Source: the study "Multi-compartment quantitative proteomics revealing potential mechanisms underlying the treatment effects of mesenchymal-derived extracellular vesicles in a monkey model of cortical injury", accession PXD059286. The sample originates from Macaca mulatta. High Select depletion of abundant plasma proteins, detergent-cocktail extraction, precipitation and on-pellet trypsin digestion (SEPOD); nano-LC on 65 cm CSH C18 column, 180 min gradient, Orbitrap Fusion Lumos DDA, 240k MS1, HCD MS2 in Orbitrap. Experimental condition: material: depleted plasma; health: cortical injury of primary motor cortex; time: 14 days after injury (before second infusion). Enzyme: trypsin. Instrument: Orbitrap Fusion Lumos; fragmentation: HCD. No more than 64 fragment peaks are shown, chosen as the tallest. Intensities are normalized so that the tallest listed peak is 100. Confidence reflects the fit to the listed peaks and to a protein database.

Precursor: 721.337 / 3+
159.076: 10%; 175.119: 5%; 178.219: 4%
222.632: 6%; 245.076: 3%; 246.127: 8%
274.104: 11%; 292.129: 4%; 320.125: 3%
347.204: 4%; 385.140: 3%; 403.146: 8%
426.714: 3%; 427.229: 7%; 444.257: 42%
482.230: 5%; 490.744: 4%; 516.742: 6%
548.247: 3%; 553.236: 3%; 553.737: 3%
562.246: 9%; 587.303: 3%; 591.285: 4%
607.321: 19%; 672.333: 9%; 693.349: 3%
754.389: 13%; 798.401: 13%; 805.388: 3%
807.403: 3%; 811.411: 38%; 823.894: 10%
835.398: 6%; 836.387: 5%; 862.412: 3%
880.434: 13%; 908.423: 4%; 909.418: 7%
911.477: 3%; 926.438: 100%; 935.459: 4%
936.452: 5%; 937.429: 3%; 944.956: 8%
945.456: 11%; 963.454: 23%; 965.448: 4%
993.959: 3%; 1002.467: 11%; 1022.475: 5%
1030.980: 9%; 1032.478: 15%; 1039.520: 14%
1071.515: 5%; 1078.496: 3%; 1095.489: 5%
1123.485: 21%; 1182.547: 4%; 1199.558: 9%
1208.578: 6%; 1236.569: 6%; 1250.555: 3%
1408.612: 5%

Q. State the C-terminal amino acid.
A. R (arginine).

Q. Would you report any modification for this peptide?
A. Yes, the following: carbamidomethylation on C9 and deamidation on N11.

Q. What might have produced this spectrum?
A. TGDEIRYQC[Carbamidomethyl]IN[Deamidated]GFYPATR
Estimated confidence: 0.99

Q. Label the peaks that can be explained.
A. y8 926.438; y4 444.257; y7 811.411; b8 963.454; b9 1123.485; y5 607.321; y9 1039.520; y6 754.389; y14++ 880.434; y16++ 1002.467; y15++ isotope 945.456; b3 274.104; y13++ 823.894; b2 159.076; b6 672.333; b9++ 562.246; y17++ 1030.980; y10 1199.558; b4 403.146; y15++ 944.956; y8-NH3 909.418; y4-NH3 427.229; y4++ 222.632; a10 1208.578; b7 835.398; b10 1236.569; b8++ 482.230; a9 1095.489; y1 175.119; b12 1408.612; y8-H2O 908.423; int. YQ 292.129; y3 347.204; a8 935.459; int. N[Deamidated]GF 320.125; y16-NH3++ 993.959; int. DE 245.076; b4-H2O 385.140; b9-NH3++ 553.737; a7 807.403; b9-H2O++ 553.236

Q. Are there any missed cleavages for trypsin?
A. Total missed: 1 (after R6).

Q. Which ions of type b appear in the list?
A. b2, b3, b4, b6, b7, b8, b9, b10 and b12.

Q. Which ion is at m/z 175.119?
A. The identity of the m/z 175.119 peak is y1: the last residue (R), charge 1+.